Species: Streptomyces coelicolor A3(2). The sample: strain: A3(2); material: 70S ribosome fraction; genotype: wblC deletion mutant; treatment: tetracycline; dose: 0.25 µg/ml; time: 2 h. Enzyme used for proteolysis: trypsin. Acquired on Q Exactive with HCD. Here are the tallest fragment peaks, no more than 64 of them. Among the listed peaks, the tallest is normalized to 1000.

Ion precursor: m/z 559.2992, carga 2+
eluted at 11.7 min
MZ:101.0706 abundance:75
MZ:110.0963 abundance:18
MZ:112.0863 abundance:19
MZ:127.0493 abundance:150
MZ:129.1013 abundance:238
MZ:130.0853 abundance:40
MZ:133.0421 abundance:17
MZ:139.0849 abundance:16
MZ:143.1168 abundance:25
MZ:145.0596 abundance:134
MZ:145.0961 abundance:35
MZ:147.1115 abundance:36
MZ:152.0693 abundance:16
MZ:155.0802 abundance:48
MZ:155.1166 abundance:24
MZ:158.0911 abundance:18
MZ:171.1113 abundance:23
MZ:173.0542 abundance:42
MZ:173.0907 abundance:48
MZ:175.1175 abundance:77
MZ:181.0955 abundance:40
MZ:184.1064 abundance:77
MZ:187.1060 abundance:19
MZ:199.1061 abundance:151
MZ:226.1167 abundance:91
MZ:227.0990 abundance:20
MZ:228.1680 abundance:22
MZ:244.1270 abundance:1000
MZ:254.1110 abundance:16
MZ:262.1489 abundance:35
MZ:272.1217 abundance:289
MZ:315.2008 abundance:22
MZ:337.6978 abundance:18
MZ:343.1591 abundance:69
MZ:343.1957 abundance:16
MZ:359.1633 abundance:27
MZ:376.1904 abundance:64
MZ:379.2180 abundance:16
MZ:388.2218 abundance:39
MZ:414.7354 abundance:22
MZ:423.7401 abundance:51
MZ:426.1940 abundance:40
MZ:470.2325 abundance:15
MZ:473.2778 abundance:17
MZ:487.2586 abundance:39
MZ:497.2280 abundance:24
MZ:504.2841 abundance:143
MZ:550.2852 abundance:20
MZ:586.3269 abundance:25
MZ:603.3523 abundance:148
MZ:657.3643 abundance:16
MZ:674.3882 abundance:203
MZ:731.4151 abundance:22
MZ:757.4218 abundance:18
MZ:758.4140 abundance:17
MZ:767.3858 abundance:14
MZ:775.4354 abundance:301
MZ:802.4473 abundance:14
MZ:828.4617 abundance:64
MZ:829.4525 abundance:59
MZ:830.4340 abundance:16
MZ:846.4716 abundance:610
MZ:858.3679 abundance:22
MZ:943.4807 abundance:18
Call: [+57.0215]-DVATAVKNSR (leaning, 80%) / D[+57.0215]VATAVKNSR (doubtful, 5%)
Too few site-determining ions to place the modification firmly.
Neutral mass: 1116.584 Da
Peak identities (top candidate):
MZ:101.0706 abundance:75 id:none
MZ:110.0963 abundance:18 id:none
MZ:112.0863 abundance:19 id:imm(R-NH3)
MZ:127.0493 abundance:150 id:none
MZ:129.1013 abundance:238 id:none
MZ:130.0853 abundance:40 id:none
MZ:133.0421 abundance:17 id:none
MZ:139.0849 abundance:16 id:none
MZ:143.1168 abundance:25 id:internal-VA-CO
MZ:145.0596 abundance:134 id:a1
MZ:145.0961 abundance:35 id:internal-AT-CO
MZ:147.1115 abundance:36 id:none
MZ:152.0693 abundance:16 id:none
MZ:155.0802 abundance:48 id:internal-AT-H2O
MZ:155.1166 abundance:24 id:none
MZ:158.0911 abundance:18 id:y1-NH3
MZ:171.1113 abundance:23 id:internal-VA
MZ:173.0542 abundance:42 id:b1
MZ:173.0907 abundance:48 id:internal-AT
MZ:175.1175 abundance:77 id:y1
MZ:181.0955 abundance:40 id:none
MZ:184.1064 abundance:77 id:none
MZ:187.1060 abundance:19 id:none
MZ:199.1061 abundance:151 id:none
MZ:226.1167 abundance:91 id:none
MZ:227.0990 abundance:20 id:none
MZ:228.1680 abundance:22 id:internal-VK
MZ:244.1270 abundance:1000 id:a2
MZ:254.1110 abundance:16 id:b2-H2O
MZ:262.1489 abundance:35 id:y2
MZ:272.1217 abundance:289 id:b2
MZ:315.2008 abundance:22 id:none
MZ:337.6978 abundance:18 id:y6²⁺
MZ:343.1591 abundance:69 id:b3
MZ:343.1957 abundance:16 id:internal-VATA
MZ:359.1633 abundance:27 id:y3-NH3
MZ:376.1904 abundance:64 id:y3
MZ:379.2180 abundance:16 id:y7-H2O²⁺
MZ:388.2218 abundance:39 id:y7²⁺
MZ:414.7354 abundance:22 id:y8-H2O²⁺
MZ:423.7401 abundance:51 id:y8²⁺
MZ:426.1940 abundance:40 id:b4-H2O
MZ:470.2325 abundance:15 id:none
MZ:473.2778 abundance:17 id:y9²⁺
MZ:487.2586 abundance:39 id:y4-NH3
MZ:497.2280 abundance:24 id:b5-H2O
MZ:504.2841 abundance:143 id:y4
MZ:550.2852 abundance:20 id:none
MZ:586.3269 abundance:25 id:y5-NH3
MZ:603.3523 abundance:148 id:y5
MZ:657.3643 abundance:16 id:y6-NH3
MZ:674.3882 abundance:203 id:y6
MZ:731.4151 abundance:22 id:none
MZ:757.4218 abundance:18 id:y7-H2O
MZ:758.4140 abundance:17 id:y7-NH3
MZ:767.3858 abundance:14 id:none
MZ:775.4354 abundance:301 id:y7
MZ:802.4473 abundance:14 id:none
MZ:828.4617 abundance:64 id:y8-H2O
MZ:829.4525 abundance:59 id:y8-NH3
MZ:830.4340 abundance:16 id:none
MZ:846.4716 abundance:610 id:y8
MZ:858.3679 abundance:22 id:none
MZ:943.4807 abundance:18 id:b9